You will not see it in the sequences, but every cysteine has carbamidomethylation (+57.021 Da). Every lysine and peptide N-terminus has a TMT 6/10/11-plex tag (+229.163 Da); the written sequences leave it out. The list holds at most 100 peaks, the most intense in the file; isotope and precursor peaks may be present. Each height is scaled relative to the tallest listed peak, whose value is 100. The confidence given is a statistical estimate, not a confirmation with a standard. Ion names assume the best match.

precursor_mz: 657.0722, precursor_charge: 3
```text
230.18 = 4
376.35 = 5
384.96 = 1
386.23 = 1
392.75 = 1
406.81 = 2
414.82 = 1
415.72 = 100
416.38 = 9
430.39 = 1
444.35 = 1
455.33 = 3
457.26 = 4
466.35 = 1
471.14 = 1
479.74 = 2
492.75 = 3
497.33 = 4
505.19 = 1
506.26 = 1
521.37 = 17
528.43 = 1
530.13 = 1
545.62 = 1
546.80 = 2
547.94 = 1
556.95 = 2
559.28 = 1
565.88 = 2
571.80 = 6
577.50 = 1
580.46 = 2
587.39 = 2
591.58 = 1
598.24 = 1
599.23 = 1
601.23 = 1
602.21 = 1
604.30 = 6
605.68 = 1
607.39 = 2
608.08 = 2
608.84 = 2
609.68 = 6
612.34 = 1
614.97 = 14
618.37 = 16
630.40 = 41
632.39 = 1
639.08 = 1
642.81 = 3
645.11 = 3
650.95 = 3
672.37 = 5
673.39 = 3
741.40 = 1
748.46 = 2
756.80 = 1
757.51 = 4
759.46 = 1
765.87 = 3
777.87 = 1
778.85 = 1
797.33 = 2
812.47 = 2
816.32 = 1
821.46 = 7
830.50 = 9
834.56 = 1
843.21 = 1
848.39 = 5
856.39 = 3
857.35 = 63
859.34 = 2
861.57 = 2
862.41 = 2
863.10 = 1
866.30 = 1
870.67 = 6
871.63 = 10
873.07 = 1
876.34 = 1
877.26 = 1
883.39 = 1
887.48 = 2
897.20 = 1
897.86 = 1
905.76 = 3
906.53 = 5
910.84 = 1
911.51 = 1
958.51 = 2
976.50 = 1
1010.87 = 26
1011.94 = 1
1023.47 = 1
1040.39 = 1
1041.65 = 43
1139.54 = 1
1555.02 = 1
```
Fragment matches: y1 = 376.35; y3 = 830.50; y3++ = 415.72; b1 = 587.39; b5 = 887.48; b6 = 958.51; b8++ = 618.37; b9++ = 797.33; y4-H3PO4++ = 457.26; y5-H3PO4++ = 492.75; y8-H3PO4++ = 607.39; y9-H3PO4++ = 642.81; b7-H3PO4 = 1041.65; b7-H3PO4++ = 521.37; a2 = 630.40
Putative peptide: KATGAAT(ph)PKK, very high
Molecular formula: C74[13C]16H158N17[15N]4O24P | Error: +0.2 ppm | Matched intensity: 49% | Organism: Homo sapiens | Order not shown by the fragments: A2-A5

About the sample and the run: Sample: Homo sapiens. Nuclear/cytosolic fractionation; LysC/trypsin digestion, TMT labelling and pooling, Fe-NTA phosphopeptide enrichment, high-pH reversed-phase fractionation (6 fractions); nanoLC on Accucore150 C18, Orbitrap Fusion Lumos, SPS-MS3 TMT. Sample conditions: strain: HEK293T; material: cells; extract: phosphopeptide enrichment (Fe-NTA); fraction: 1. Digestion protease: trypsin. Note that the data were acquired on Orbitrap Fusion Lumos with CID fragmentation. Low-resolution MS/MS; allow 0.5 m/z on fragment masses.